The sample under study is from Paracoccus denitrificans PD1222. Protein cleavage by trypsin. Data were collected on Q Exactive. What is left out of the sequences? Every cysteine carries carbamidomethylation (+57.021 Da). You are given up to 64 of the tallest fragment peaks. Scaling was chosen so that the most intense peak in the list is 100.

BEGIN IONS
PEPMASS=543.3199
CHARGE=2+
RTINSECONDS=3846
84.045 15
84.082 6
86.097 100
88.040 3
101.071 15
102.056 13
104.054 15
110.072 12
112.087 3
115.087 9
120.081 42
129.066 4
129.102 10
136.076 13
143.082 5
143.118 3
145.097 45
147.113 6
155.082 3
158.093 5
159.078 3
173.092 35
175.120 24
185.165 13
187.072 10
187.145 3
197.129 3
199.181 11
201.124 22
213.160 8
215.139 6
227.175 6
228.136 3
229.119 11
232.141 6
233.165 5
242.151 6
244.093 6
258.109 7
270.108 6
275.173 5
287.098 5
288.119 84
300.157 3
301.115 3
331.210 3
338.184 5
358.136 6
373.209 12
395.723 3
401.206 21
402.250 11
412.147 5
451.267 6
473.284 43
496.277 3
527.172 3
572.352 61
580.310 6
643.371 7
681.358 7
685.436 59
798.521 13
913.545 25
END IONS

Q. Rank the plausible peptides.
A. TADILVAAVGR (very high)

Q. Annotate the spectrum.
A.
- imm L/I, 86.097
- b3, 288.119
- y6, 572.352
- y7, 685.436
- a2, 145.097
- y5, 473.284
- b2, 173.092
- y9, 913.545
- y1, 175.120
- int. DI-CO, 201.124
- b4, 401.206
- y8, 798.521
- int. LV-CO, 185.165
- a4, 373.209
- y4, 402.250
- int. DI, 229.119
- int. IL-CO, 199.181
- int. AD, 187.072
- int. AA-CO, 115.087
- int. LV, 213.160
- y2, 232.141
- int. VAA, 242.151
- b3-H2O, 270.108
- int. IL, 227.175
- y1-NH3, 158.093
- int. AA, 143.082
- y3, 331.210
- int. AVG, 228.136
- int. ADI, 300.157
- imm D, 88.040
- b2-H2O, 155.082
- imm R-NH3, 112.087
- int. AD-CO, 159.078
- b5-H2O, 496.277

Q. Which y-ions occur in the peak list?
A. y1, y2, y3, y4, y5, y6, y7, y8 and y9.